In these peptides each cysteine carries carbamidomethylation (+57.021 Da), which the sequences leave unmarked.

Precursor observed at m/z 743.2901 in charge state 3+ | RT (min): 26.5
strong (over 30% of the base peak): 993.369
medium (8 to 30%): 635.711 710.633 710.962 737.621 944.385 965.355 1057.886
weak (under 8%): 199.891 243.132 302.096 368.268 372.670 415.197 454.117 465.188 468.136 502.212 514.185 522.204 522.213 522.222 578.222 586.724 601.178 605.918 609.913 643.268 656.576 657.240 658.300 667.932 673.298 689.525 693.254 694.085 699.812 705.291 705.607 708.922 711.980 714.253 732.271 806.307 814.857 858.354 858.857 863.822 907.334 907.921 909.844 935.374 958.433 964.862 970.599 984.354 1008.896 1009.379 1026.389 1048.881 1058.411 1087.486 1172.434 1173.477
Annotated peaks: y_6 2+ 372.67 | y_10 2+ 635.71 | y_13 2+ +DLL 806.31 | y_14 2+ +D 863.82 | y_15 2+ +S 907.33 | y_16 2+ +D 964.86 | y_17 2+ +G 993.37 | y_18 2+ +E 1057.89 | b_2 +LE 243.13 | b_5 +GDS 502.21 | b_7 +DD 732.27 | b_9 +LL 958.43 | b_10 +E 1087.49 | y_9-H3PO4 2+ 522.20 | y_10-H3PO4 1172.43 | y_10-H3PO4 2+ 586.72 | y_11-H3PO4 2+ 643.27 | y_12-H3PO4 2+ 699.81 | y_15-H3PO4 2+ 858.35 | y_17-H3PO4 2+ 944.39 | y_17-H2O 2+ 984.35 | y_18-H3PO4 2+ 1008.90 | y_18-H2O 2+ 1048.88 | b_7-H2O 714.25 | prec-H3PO4 3+ 710.63 | prec-NH3 3+ 737.62 | internal EGD 302.10 | prec-H3PO4 3+ iso1 710.96 | y_15-H3PO4 2+ iso1 858.86
Call: LEGDSDDLLEDS(+79.97)DSEEHSR, 60%; else LEGDSDDLLEDSDSEEHS(+79.97)R, 25%; else LEGDSDDLLEDSDS(+79.97)EEHSR, 15%
Protein: Dual E2 ubiquitin-conjugating enzyme/E3 ubiquitin-protein ligase BIRC6 (BIRC6, Q9NR09); Location: 469-487

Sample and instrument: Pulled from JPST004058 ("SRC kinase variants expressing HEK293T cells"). Derived from Homo sapiens. Protease for the digest: trypsin.